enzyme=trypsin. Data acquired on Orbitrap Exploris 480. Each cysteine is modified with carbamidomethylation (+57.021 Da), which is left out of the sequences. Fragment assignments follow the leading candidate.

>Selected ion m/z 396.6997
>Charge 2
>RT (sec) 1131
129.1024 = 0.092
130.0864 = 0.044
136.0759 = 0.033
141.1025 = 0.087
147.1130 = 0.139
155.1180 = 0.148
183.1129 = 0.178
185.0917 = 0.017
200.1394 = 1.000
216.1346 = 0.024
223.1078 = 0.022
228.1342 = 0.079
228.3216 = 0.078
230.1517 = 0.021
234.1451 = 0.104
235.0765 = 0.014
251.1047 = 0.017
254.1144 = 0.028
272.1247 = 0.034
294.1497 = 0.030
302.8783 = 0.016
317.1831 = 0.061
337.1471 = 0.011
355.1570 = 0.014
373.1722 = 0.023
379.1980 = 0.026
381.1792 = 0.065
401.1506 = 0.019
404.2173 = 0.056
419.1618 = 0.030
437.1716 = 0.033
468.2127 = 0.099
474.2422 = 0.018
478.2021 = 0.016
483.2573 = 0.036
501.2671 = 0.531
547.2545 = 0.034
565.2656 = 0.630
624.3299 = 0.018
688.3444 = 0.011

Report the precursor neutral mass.
Subtract 1.00728 from the m/z and multiply the result by 2: 791.385 Da.

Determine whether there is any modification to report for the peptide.
Yes; oxidation on M6.

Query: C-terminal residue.
K = lysine.

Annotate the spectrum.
{"y_1 +K": 147.1130, "y_2 +M(ox)": 294.1497, "y_3 +S": 381.1792, "y_4 +S": 468.2127, "y_5 +P": 565.2656, "b_2 +NI": 228.1342, "y_1-H2O": 129.1024, "y_1-NH3": 130.0864, "y_2-CH4SO": 230.1517, "y_3-CH4SO": 317.1831, "y_4-CH4SO": 404.2173, "y_5-CH4SO": 501.2671, "y_5-H2O": 547.2545, "a_2": 200.1394, "internal PS": 185.0917, "internal SM(ox)": 235.0765, "internal PSS-H2O": 254.1144, "internal PSS": 272.1247, "internal PSSM(ox)": 419.1618}

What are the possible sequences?
NIPSSM(ox)K
Confidence: 0.99
Could also be: none

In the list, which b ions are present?
b2.

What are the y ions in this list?
y1, y2, y3, y4 and y5.

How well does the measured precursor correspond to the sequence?
That is an error of +0.1 ppm, since the calculated m/z is 396.6996.